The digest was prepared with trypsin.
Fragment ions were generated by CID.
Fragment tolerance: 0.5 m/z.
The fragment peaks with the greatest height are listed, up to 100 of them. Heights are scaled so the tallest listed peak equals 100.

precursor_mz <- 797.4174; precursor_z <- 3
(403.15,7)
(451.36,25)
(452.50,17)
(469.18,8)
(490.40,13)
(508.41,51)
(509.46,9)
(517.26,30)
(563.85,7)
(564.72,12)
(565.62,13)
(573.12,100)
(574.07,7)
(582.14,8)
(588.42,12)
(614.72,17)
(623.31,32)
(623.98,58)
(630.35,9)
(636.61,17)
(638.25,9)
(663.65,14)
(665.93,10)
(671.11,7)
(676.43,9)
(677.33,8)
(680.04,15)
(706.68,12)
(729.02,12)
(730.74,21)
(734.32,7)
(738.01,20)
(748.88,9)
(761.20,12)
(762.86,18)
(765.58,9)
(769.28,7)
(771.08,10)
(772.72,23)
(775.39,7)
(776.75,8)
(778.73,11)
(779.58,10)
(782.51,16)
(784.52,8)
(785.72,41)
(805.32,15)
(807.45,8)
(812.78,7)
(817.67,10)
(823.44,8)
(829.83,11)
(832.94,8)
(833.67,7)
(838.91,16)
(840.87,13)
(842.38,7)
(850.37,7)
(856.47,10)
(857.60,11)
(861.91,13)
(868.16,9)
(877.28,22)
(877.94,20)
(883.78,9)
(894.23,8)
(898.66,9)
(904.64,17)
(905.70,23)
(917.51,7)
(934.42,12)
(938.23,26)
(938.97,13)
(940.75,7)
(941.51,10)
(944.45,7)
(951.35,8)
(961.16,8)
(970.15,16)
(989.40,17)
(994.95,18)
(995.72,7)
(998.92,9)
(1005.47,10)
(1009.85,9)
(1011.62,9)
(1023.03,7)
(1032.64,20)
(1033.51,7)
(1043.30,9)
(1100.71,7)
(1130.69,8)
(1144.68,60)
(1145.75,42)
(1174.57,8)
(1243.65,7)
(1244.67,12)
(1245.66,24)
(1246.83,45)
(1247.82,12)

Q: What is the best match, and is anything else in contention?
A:
#1 [TMTpro]-LVANDSQLTPLEEWSNNR [99%]

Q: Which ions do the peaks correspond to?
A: 490.40 [y4], 563.85 [y9-H2O 2+], 573.12 [y9 2+], 588.42 [b3], 623.31 [y10 2+], 671.11 [y11-H2O 2+], 676.43 [y5], 680.04 [y11 2+], 729.02 [b11 2+], 904.64 [b6], 917.51 [y7-NH3], 934.42 [y7], 951.35 [b14 2+], 1032.64 [b7], 1033.51 [b7 M+1], 1144.68 [y9], 1245.66 [y10], 1246.83 [b9], 1247.82 [b9 M+1]

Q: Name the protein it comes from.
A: Outer kinetochore KNL1 complex subunit KNL1 (KNL1, Q8NG31), residues 1034 to 1051.

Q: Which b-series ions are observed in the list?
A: b3, b6, b7, b9, b11 and b14.

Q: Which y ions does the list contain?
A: y4, y5, y7, y9, y10 and y11.